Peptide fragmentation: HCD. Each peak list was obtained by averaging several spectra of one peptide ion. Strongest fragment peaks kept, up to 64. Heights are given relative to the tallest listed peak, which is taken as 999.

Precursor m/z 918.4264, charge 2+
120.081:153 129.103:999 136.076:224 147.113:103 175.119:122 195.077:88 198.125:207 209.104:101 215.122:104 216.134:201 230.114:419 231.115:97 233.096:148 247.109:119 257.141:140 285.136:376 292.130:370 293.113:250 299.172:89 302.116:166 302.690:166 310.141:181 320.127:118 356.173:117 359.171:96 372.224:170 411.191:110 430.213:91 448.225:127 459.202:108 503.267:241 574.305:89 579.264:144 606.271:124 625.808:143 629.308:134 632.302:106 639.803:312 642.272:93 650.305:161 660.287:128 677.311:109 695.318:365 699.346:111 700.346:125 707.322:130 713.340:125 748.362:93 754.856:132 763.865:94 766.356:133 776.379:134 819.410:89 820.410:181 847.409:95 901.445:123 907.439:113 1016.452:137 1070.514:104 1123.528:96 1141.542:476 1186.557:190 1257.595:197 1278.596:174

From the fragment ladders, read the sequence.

Precursor record: m/z 918.4264 | charge 2+ | neutral mass 1834.838 Da.

y ions in order from the C-terminus, measured from water plus a proton (19.018):
y2 310.141: +291.123 = a gap that could be Q + Y
y3 411.191: +101.050 = T
y5 695.318: +284.127 = a gap that could be F + H
y6 766.356: +71.038 = A
y8 1016.452: +250.096 = a gap that could be C + F, or S + Y
y10 1186.557: +170.105 = a gap that could be A + V, or G + L/I
y11 1257.595: +71.038 = A
Whole peptide (MH+) minus the last y ion: 578.25 = an open gap

b ions: N-terminus first, starting mass one proton (1.007):
b2 216.134: +215.127 = a gap that could be K + S
b4 448.225: +232.091 = a gap that could be M + T
b5 579.264: +131.039 = M
b6 650.305: +71.041 = A
b7 707.322: +57.017 = G
b8 820.410: +113.088 = L/I
b9 907.439: +87.029 = S
b10 1070.514: +163.075 = Y
b11 1141.542: +71.028 = A
b12 1278.596: +137.054 = H

Across the two ladders, b 1278.596 to the complement of y 411.191: 147.07 = F

These singly charged ions give only part of the sequence: (215.127 Da)(232.091 Da)MAGLSYAHFT(291.123 Da). L = Leu or Ile.

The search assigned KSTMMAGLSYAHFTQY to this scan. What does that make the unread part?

Gap 215.127 -> KS (215.127)
Gap 232.091 -> TM (232.088)
Gap 291.123 -> QY (291.122)
Calculated mass 1834.838 Da; observed 1834.838 Da.

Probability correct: 99%
Marked peaks: y2 310.141, y3 411.191, y5 695.318, y6 766.356, y8 1016.452, y10 1186.557, y11 1257.595, y11++ 629.308, b2 216.134, b4 448.225, b5 579.264, b6 650.305, b7 707.322, b8 820.410, b9 907.439, b10 1070.514, b11 1141.542, b12 1278.596, b12++ 639.803, b13++ 713.340, b14++ 763.865, y2-H2O 292.130, y2-NH3 293.113, y5-H2O 677.311, b2-H2O 198.125, b3-H2O 299.172, b4-H2O 430.213, b6-H2O 632.302, b11-H2O 1123.528, b14-H2O++ 754.856, internal-AH 209.104, internal-TQ 230.114, internal-TM 233.096, internal-HF-CO 257.141, internal-HF 285.136, internal-STM-H2O 302.116, internal-STM 320.127, internal-AHF 356.173, internal-SYAH 459.202, immonium F 120.081, immonium Y 136.076, internal-TQ isotope 231.115